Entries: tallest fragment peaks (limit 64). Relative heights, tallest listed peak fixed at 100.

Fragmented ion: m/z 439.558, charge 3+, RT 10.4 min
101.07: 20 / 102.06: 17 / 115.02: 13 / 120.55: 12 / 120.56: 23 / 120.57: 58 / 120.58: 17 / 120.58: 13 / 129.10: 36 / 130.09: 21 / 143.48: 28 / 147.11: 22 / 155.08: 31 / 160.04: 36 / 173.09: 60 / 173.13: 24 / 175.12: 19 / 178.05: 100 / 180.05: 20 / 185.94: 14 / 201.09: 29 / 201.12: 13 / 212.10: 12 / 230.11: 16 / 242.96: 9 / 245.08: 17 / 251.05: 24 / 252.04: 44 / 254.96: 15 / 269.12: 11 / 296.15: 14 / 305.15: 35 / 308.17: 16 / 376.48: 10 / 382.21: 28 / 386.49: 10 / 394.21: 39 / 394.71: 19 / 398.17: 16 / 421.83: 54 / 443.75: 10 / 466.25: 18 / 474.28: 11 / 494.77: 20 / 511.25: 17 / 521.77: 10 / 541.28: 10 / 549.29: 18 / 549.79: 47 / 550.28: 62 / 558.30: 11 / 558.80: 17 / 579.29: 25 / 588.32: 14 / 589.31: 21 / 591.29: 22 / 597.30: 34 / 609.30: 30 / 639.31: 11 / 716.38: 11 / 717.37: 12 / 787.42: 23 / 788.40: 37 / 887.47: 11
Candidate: AEQTVAQNK[Carboxymethyl]NR
Estimated confidence: more likely than not
Not ruled out: nothing close
Ions assigned:
ion	m/z
y9-NH3 2+	550.28
a2	173.09
y9-H2O 2+	549.79
y6	788.40
b2	201.09
y4	589.31
imm. Q	101.07
y8 2+	494.77
y1	175.12
y6 2+	394.71
b5-H2O	511.25
y9 2+	558.80
imm. E	102.06
y5	717.37
y7	887.47

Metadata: The biological material was derived from Caenorhabditis elegans. Recorded for this sample: treatment: BS3 cross-linking; dose: 0.5 mM BS3; extract: in-gel trypsin digest of cross-linked bands. Enzyme: trypsin. The experiment used Orbitrap Ascend as its mass spectrometer.